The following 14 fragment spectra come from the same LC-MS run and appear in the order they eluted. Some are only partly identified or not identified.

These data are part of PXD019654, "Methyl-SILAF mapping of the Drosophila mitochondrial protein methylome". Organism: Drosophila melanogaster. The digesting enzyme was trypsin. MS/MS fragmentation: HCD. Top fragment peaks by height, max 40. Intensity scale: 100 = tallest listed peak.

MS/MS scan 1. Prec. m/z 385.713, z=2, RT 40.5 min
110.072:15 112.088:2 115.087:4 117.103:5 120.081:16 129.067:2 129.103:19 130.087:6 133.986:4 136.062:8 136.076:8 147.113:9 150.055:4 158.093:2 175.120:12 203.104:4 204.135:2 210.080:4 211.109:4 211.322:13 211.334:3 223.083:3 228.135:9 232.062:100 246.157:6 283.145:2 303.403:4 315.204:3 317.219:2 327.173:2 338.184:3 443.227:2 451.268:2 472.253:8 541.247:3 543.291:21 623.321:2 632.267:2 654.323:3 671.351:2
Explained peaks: 147.113 -> y1 +K; 204.135 -> y2 +G; 317.219 -> y3 +L; 129.103 -> y1-H2O; 130.087 -> y1-NH3; 110.072 -> immonium H
Peptide matches:
- TNTHLGK (30%)
Measured neutral mass: 769.411 Da

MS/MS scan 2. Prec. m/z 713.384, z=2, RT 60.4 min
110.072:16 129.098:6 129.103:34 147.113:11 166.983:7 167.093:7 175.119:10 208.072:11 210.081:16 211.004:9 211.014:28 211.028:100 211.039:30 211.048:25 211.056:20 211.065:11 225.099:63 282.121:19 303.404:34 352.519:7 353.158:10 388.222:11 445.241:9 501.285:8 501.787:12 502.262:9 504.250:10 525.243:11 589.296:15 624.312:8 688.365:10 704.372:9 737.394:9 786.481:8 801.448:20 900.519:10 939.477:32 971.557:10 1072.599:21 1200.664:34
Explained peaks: 147.113 -> y1 +K; 388.222 -> y4 +PGS; 445.241 -> y5 +G; 502.262 -> y6 +G; 589.296 -> y7 +S; 688.365 -> y8 +V; 801.448 -> y9 +L; 900.519 -> y10 +V; 971.557 -> y11 +A; 1072.599 -> y12 +T; 1200.664 -> y14 +GA; 225.099 -> b2 +SH; 282.121 -> b3 +G; 353.158 -> b4 +A; 525.243 -> b6 +TA; 624.312 -> b7 +V; 737.394 -> b8 +L; 129.103 -> y1-H2O; 704.372 -> p-NH3 2+; 110.072 -> immonium H
Peptide matches:
- SHGATAVLVSGGPGSK picked at isotope +1 (99%)
PTMs: none; Monoisotopic mass: 1423.7419 Da; Measured neutral mass: 1424.753 Da (M+1 peak); Order taken from the database: S1-H2, P13-S15

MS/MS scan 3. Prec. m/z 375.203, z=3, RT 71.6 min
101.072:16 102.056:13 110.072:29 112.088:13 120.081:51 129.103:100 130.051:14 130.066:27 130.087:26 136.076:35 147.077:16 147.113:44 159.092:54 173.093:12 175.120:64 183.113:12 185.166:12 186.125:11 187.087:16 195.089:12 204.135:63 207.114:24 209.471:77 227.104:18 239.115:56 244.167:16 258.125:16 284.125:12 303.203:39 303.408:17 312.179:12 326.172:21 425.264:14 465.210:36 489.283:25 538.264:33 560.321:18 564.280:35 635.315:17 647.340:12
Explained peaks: 147.113 -> y1 +K; 204.135 -> y2 +G; 303.203 -> y3 +V; 489.283 -> y4 +W; 560.321 -> y5 +A; 239.115 -> b2 +TH; 465.210 -> b4 +PE; 564.280 -> b5 +V; 635.315 -> b6 +A; 129.103 -> y1-H2O; 130.087 -> y1-NH3; 186.125 -> y2-H2O; 326.172 -> internal PEV; 102.056 -> immonium E; 110.072 -> immonium H; 159.092 -> immonium W
Peptide matches:
- THPEVAWVGK (99%)
PTMs: none; Monoisotopic mass: 1122.5822 Da; Measured neutral mass: 1122.587 Da; Cleavage: one end was not made by the enzyme; Order taken from the database: T1-H2, P3-E4

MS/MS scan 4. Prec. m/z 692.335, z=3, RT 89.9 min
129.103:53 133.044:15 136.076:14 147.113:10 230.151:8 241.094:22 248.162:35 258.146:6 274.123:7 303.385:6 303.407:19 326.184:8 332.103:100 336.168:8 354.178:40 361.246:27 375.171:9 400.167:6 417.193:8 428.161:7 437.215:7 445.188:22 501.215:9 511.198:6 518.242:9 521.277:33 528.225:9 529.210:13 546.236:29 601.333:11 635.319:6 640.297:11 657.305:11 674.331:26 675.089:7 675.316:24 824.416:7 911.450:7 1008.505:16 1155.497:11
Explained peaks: 147.113 -> y1 +K; 640.297 -> y5; 824.416 -> y7 +AI; 911.450 -> y8 +S; 1008.505 -> y9 +P; 129.103 -> y1-H2O; 258.146 -> y2-H2O; 136.076 -> immonium Y
Peptide matches:
- GAINTTQSYEPSAISNYEK picked at isotope +2 (85%)
PTMs: none; Monoisotopic mass: 2071.9698 Da; Measured neutral mass: 2073.983 Da (M+2 peak); Order taken from the database: G1-E10, A13-I14, S15-E18

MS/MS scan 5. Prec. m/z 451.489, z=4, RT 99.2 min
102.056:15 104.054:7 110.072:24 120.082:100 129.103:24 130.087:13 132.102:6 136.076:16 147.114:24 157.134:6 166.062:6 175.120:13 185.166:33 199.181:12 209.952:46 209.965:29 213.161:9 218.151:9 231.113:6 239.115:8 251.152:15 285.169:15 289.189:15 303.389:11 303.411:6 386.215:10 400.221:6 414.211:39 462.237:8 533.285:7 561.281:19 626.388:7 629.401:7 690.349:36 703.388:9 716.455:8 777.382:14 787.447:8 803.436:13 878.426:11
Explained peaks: 147.114 -> y1 +K; 218.151 -> y2 +A; 289.189 -> y3 +A; 777.382 -> y7; 878.426 -> y8 +T; 285.169 -> b2 +RQ; 414.211 -> b3 +E; 561.281 -> b4 +F; 787.447 -> b6 +II; 462.237 -> b11 3+; 129.103 -> y1-H2O; 130.087 -> y1-NH3; 400.221 -> y4-H2O; 386.215 -> a3; 533.285 -> a4; 239.115 -> internal HT; 251.152 -> internal IH; 102.056 -> immonium E; 110.072 -> immonium H; 120.082 -> immonium F
Peptide matches:
- RQEFIIHTPDFEAAK picked at isotope +1 (99%)
PTMs: none; Monoisotopic mass: 1800.9159 Da; Measured neutral mass: 1801.927 Da (M+1 peak); Order taken from the database: R1-Q2, P9-F11

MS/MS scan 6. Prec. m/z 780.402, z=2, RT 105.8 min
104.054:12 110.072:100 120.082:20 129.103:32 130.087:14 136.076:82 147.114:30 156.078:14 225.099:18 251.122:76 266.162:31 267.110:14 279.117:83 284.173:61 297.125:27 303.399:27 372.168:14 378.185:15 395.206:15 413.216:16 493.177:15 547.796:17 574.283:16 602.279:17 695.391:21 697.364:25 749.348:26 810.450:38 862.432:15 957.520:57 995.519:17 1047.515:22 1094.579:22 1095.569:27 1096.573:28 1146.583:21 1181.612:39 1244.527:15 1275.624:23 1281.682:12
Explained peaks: 147.114 -> y1 +K; 284.173 -> y2 +H; 413.216 -> y3 +E; 697.364 -> y6 +NAV; 810.450 -> y7 +I; 957.520 -> y8 +F; 1094.579 -> y9 +H; 547.796 -> y9 2+; 1181.612 -> y10 +S; 279.117 -> b2 +MF; 378.185 -> b3 +V; 602.279 -> b5 +SH; 749.348 -> b6 +F; 862.432 -> b7 +I; 1047.515 -> b9 +NA; 1146.583 -> b10 +V; 1275.624 -> b11 +E; 129.103 -> y1-H2O; 130.087 -> y1-NH3; 266.162 -> y2-H2O; 395.206 -> y3-H2O; 251.122 -> a2; 574.283 -> a5; 225.099 -> internal SH; 267.110 -> internal EH; 372.168 -> internal SHF; 104.054 -> immonium M; 110.072 -> immonium H; 120.082 -> immonium F
Peptide matches:
- MFVSHFINAVEHK picked at isotope +1 (99%)
PTMs: none; Monoisotopic mass: 1557.7762 Da; Measured neutral mass: 1558.789 Da (M+1 peak); Order taken from the database: M1-F2, N8-A9

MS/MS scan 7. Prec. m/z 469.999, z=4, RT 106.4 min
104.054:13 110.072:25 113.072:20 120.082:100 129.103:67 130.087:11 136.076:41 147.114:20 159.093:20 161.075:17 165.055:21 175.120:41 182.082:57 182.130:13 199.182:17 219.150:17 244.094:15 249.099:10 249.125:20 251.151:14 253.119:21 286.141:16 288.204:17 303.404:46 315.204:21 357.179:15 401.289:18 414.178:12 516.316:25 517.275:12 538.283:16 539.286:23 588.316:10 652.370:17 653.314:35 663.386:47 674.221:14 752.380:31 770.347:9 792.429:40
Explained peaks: 175.120 -> y1 +R; 288.204 -> y2 +L; 401.289 -> y3 +L; 516.316 -> y4 +D; 663.386 -> y5 +F; 792.429 -> y6 +E; 219.150 -> a2; 357.179 -> internal LNE; 414.178 -> internal FEH; 110.072 -> immonium H; 120.082 -> immonium F
Peptide matches:
- VFEHLNESKEFDLLR picked at isotope +1 (90%)
PTMs: none; Monoisotopic mass: 1874.9527 Da; Measured neutral mass: 1875.967 Da (M+1 peak); Order taken from the database: V1-K9

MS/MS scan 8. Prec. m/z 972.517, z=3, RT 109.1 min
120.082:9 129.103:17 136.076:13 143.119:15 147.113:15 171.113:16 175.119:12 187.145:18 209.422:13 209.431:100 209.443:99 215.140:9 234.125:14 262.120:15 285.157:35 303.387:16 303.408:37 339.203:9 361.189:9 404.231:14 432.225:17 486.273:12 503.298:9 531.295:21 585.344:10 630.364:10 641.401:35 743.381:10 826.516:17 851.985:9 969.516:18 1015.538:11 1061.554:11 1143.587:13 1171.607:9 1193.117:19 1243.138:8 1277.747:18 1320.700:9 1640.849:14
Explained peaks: 147.113 -> y1 +K; 641.401 -> y7; 826.516 -> y9 +GK; 1061.554 -> y22 2+; 171.113 -> b2 +GI; 285.157 -> b3 +N; 432.225 -> b4 +F; 531.295 -> b5 +V; 630.364 -> b6 +V; 129.103 -> y1-H2O; 143.119 -> a2; 404.231 -> a4; 503.298 -> a5; 361.189 -> internal NFV; 120.082 -> immonium F; 136.076 -> immonium Y
Peptide matches:
- GINFVVYGQPQGHSAMAMTVGKPAAIAAK picked at isotope +1 (50%)
- GINFVVYGQPQ(+0.98)GHSAMAMTVGKPAAIAAK (35%)
Measured neutral mass: 2914.529 Da (M+1 peak)

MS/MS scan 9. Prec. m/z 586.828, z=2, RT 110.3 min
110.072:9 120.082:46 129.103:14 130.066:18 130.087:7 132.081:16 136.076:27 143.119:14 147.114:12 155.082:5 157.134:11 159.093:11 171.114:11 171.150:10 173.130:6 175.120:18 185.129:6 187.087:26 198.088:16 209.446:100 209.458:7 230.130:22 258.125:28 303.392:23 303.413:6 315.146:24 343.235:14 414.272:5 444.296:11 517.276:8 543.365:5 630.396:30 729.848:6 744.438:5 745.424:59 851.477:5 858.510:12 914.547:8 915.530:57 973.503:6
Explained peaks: 175.120 -> y1 +R; 444.296 -> y4 +GIV; 543.365 -> y5 +V; 630.396 -> y6 +S; 745.424 -> y7 +N(+0.98); 858.510 -> y8 +I; 915.530 -> y9 +G; 258.125 -> b2 +AW; 315.146 -> b3 +G; 230.130 -> a2; 159.093 -> immonium W
Peptide matches:
- AWGIN(+0.98)SVGIVR (99%)
PTMs: deamidation on N5; Monoisotopic mass: 1171.6350 Da; Measured neutral mass: 1171.641 Da; Order taken from the database: A1-W2, G8-V10

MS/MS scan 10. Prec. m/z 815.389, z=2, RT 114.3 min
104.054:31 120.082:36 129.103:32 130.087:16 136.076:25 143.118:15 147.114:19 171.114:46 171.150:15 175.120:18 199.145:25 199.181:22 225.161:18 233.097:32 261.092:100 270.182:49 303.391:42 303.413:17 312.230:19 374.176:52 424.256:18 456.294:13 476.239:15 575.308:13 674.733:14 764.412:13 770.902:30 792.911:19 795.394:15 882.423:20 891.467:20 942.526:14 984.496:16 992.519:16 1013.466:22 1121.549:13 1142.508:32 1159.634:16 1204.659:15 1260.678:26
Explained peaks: 147.114 -> y1 +K; 476.239 -> y4 +AEE; 575.308 -> y5 +V; 795.394 -> y7 +GY; 882.423 -> y8 +S; 1013.466 -> y9 +M; 1142.508 -> y10 +E; 261.092 -> b2 +ME; 374.176 -> b3 +L; 129.103 -> y1-H2O; 130.087 -> y1-NH3; 233.097 -> a2; 104.054 -> immonium M; 136.076 -> immonium Y
Peptide matches:
- MELIEMSGYVAEEK picked at isotope +1 (99%)
PTMs: none; Monoisotopic mass: 1627.7473 Da; Measured neutral mass: 1628.763 Da (M+1 peak); Order taken from the database: M1-E2, G8-Y9, A11-E13

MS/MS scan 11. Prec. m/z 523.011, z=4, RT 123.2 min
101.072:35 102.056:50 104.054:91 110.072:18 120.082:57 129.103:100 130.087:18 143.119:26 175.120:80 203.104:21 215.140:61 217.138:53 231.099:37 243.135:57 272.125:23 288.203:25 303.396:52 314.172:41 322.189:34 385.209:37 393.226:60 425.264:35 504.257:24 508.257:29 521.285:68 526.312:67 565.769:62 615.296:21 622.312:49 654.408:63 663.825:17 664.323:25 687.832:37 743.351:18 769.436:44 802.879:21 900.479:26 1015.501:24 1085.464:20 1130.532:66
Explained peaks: 175.120 -> y1 +R; 288.203 -> y2 +L; 425.264 -> y3 +H; 526.312 -> y4 +T; 654.408 -> y5 +K; 769.436 -> y6 +D; 900.479 -> y7 +M; 1015.501 -> y8 +D; 508.257 -> y8 2+; 1130.532 -> y9 +D; 565.769 -> y9 2+; 622.312 -> y10 2+ +I; 687.832 -> y11 2+ +M; 802.879 -> y13 2+ +TE; 243.135 -> b2 +IE; 314.172 -> b3 +A; 385.209 -> b4 +A; 743.351 -> y12-H2O 2+; 215.140 -> a2; 203.104 -> internal TE-CO; 231.099 -> internal TE; 272.125 -> internal EAA; 102.056 -> immonium E; 104.054 -> immonium M; 110.072 -> immonium H
Peptide matches:
- IEAAVTEMIDDMDKTHLR picked at isotope +1 (99%)
PTMs: none; Monoisotopic mass: 2087.0027 Da; Measured neutral mass: 2088.015 Da (M+1 peak); Order taken from the database: I1-E2, T6-E7

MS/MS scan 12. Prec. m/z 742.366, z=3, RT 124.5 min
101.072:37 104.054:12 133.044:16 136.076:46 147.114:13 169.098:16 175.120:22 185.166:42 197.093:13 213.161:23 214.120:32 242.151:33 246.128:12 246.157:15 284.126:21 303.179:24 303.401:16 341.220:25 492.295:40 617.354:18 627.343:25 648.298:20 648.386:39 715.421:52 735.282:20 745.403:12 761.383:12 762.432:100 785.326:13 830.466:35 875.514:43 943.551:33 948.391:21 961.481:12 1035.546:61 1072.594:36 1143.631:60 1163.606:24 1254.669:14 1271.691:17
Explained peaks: 175.120 -> y1 +R; 246.157 -> y2 +A; 492.295 -> y4 +FV; 648.386 -> y6 +GV; 762.432 -> y7 +N; 875.514 -> y8 +I; 1035.546 -> y9 +C(+57.02); 1163.606 -> y10 +Q; 214.120 -> b2 +VN; 785.326 -> b8; 948.391 -> b9 +Y; 745.403 -> y7-NH3; 197.093 -> b2-NH3; 169.098 -> internal PA; 242.151 -> internal LQ; 284.126 -> internal PAD; 101.072 -> immonium Q; 133.044 -> immonium C(cam); 136.076 -> immonium Y
Peptide matches:
- VNPADC(+57.02)AGYLQC(+57.02)INGVFVAR picked at isotope +1 (99%)
PTMs: carbamidomethylation on C6 and carbamidomethylation on C12; Monoisotopic mass: 2223.0565 Da; Measured neutral mass: 2224.076 Da (M+1 peak); Order taken from the database: V1-N2, P3-G8, G15-V16, F17-V18

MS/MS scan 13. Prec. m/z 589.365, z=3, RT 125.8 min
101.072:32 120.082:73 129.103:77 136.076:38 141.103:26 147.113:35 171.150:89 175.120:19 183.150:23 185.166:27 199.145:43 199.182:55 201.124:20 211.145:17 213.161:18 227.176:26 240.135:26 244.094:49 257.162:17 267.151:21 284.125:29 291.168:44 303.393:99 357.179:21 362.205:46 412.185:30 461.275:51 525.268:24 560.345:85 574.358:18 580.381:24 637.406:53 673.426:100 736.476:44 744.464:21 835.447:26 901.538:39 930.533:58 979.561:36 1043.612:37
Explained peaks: 147.113 -> y1 +K; 291.168 -> y3 +SG; 362.205 -> y4 +A; 461.275 -> y5 +V; 560.345 -> y6 +V; 673.426 -> y7 +I; 901.538 -> y9 +DI; 257.162 -> b2 +KQ; 580.381 -> b5 +PII; 637.406 -> b6 +G; 736.476 -> b7 +V; 979.561 -> b9 +QD; 129.103 -> y1-H2O; 240.135 -> b2-NH3; 357.179 -> internal QDI; 101.072 -> immonium Q
Peptide matches:
- KQPIIGVQDIIVVASGK picked at isotope +1 (99%)
PTMs: none; Monoisotopic mass: 1764.0509 Da; Measured neutral mass: 1765.073 Da (M+1 peak); Order taken from the database: K1-Q2, P3-I5, S15-G16

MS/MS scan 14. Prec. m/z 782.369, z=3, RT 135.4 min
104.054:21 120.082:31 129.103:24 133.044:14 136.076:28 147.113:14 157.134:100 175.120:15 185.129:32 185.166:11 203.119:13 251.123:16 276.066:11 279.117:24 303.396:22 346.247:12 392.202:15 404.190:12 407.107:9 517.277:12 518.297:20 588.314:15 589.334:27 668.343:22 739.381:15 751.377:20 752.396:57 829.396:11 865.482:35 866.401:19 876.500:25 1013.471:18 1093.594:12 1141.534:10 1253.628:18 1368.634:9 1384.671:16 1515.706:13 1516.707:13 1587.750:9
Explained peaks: 147.113 -> y1 +K; 876.500 -> y9; 129.103 -> y1-H2O; 589.334 -> y5-NH3; 185.166 -> a2; 104.054 -> immonium M; 120.082 -> immonium F; 133.044 -> immonium C(cam)
Peptide matches:
- IVDDC(+57.02)GGAFAMGC(+57.02)IGGGVFQAIK picked at isotope +2 (55%)
Measured neutral mass: 2344.085 Da (M+2 peak)